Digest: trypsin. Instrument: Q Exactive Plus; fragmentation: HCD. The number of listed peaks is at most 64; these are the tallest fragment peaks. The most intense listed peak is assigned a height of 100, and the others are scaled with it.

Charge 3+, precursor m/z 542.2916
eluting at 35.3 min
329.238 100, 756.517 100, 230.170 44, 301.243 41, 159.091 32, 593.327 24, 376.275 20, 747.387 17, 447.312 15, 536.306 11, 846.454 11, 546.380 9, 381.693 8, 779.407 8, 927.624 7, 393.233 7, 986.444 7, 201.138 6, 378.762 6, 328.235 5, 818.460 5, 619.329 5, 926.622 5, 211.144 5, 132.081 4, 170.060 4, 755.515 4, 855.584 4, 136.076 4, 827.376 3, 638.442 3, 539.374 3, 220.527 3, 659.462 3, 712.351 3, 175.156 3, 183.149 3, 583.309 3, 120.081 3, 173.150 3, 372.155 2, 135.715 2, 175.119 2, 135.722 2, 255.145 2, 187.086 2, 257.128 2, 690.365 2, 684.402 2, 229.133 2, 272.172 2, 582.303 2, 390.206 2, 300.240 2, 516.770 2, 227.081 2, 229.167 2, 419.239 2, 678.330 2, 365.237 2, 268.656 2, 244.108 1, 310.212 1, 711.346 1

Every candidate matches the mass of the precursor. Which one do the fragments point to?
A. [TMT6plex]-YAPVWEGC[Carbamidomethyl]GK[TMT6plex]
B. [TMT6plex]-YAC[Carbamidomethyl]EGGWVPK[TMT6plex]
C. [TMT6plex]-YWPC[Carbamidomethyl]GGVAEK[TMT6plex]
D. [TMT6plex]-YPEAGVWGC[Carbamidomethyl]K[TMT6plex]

D
In terms of matched b and y ions, the counts are 6 for A, 2 for B, 2 for C and 11 for D.

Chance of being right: 0.99
Ion assignments: imm Y (136.076) | imm W (159.091) | whole tag (230.170) | y2++ (268.656) | a1 (365.237) | y1 (376.275) | y4-NH3++ (381.693) | y4++ (390.206) | b1 (393.233) | y2 (536.306) | y3 (593.327) | b3 (619.329) | b4 (690.365) | b5 (747.387) | y4 (779.407) | a6 (818.460) | b6 (846.454)